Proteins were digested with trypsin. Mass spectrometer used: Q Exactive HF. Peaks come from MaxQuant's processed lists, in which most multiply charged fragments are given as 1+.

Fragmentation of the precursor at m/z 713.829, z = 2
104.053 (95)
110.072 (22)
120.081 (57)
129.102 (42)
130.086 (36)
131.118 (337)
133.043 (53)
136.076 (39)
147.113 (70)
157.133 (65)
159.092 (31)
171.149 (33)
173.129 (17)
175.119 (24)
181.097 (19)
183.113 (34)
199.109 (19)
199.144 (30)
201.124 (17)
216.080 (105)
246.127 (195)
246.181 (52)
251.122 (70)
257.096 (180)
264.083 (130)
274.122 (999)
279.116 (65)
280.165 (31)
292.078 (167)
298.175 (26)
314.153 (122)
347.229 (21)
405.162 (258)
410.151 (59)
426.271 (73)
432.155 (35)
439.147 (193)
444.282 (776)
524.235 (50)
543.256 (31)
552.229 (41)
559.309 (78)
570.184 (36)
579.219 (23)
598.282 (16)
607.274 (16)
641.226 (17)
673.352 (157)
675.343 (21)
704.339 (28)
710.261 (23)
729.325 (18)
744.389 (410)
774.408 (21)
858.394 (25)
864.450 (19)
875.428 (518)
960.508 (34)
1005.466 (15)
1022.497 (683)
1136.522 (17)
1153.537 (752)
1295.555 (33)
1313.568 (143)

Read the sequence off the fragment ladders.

With a charge of 2+, the precursor at m/z 713.829 amounts to 1425.643 Da as a neutral molecule.

y ladder (C-terminus first), start = water + proton (19.018):
y1 147.113: +128.095 = K
y2 246.181: +99.068 = V
y3 347.229: +101.048 = T
y4 444.282: +97.053 = P
y5 559.309: +115.027 = D
y6 673.352: +114.043 = N
y7 744.389: +71.037 = A
y8 875.428: +131.039 = M
y9 1022.497: +147.069 = F
y10 1153.537: +131.040 = M
y11 1313.568: +160.031 = C(+57.02)
Difference between MH+ and the last y ion: 113.08 = L/I

Starting from a proton (1.007), the b series reads from the N-terminus:
b2 274.122: +273.115 = a gap that could be C(+57.02) + L/I, or S + W
b3 405.162: +131.040 = M
b4 552.229: +147.067 = F

The peptide IC(+57.02)MFMANDPTVK is the match, with a theoretical mass of 1425.645 Da. The mass differences alone cannot distinguish L from I.

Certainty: 99%
Peaks accounted for: 274.122 -> b2; 444.282 -> y4; 1153.537 -> y10; 1022.497 -> y9; 875.428 -> y8; 744.389 -> y7; 405.162 -> b3; 246.127 -> a2; 439.147 -> C(+57.02)MF internal; 292.078 -> C(+57.02)M internal; 673.352 -> y6; 1313.568 -> y11; 264.083 -> C(+57.02)M-CO internal; 104.053 -> M immonium; 559.309 -> y5; 426.271 -> y4-H2O; 251.122 -> MF-CO internal; 147.113 -> y1; 279.116 -> MF internal; 120.081 -> F immonium; 133.043 -> C(cam) immonium; 246.181 -> y2; 524.235 -> a4; 129.102 -> y1-H2O; 552.229 -> b4; 570.184 -> C(+57.02)MFM internal; 130.086 -> y1-NH3; 432.155 -> MAND internal; 183.113 -> TV-H2O internal; 1295.555 -> y11-H2O; 280.165 -> PTV-H2O internal; 298.175 -> PTV internal; 858.394 -> y8-NH3; 347.229 -> y3; 199.109 -> PT internal; 181.097 -> PT-H2O internal; 173.129 -> TV-CO internal; 201.124 -> TV internal; 1005.466 -> y9-NH3